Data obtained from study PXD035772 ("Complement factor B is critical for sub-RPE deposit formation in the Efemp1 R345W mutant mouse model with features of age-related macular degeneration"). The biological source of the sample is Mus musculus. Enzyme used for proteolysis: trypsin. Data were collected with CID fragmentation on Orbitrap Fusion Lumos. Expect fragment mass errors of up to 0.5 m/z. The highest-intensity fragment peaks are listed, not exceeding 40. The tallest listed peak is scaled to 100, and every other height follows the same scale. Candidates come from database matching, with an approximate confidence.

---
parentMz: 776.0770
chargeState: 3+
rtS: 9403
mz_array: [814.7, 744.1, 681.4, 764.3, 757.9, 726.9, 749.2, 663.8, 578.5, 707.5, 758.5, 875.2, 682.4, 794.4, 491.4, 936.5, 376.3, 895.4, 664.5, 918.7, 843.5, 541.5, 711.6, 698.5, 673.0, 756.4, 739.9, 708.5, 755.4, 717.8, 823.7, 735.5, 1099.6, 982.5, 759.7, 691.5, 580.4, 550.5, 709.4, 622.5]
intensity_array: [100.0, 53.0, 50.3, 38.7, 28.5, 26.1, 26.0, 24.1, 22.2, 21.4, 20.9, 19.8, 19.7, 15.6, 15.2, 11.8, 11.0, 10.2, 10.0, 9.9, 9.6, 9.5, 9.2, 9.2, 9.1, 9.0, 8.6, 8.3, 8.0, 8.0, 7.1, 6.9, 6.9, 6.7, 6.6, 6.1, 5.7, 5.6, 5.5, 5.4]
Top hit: (tmt)-NLEAVETLGSTSTICSDK(tmt) [very high, 99%]
Mods: a TMT 6/10/11-plex tag on the N-terminus and a TMT 6/10/11-plex tag on K18
Monoisotopic mass: 2325.2139 Da
Mass error: -2.0 ppm
Backbone bonds with an ion: 10 of 17
Residues whose order the peaks leave open: N1-V5, E6-L8, G9-S10
Matched peaks: b14-H2O^2 (814.7), y4 (681.4), b13-H2O^2 (757.9), b12-H2O^2 (707.5), b15^2 (875.2), y4 13C (682.4), y5 (794.4), y2 (491.4), y1 (376.3), y6 (895.4), b16^2 (918.7), b11^2 (673.0), b5 (756.4), b14^2 (823.7), b8 (1099.6), y7 (982.5), b8^2 (550.5), b10^2 (622.5)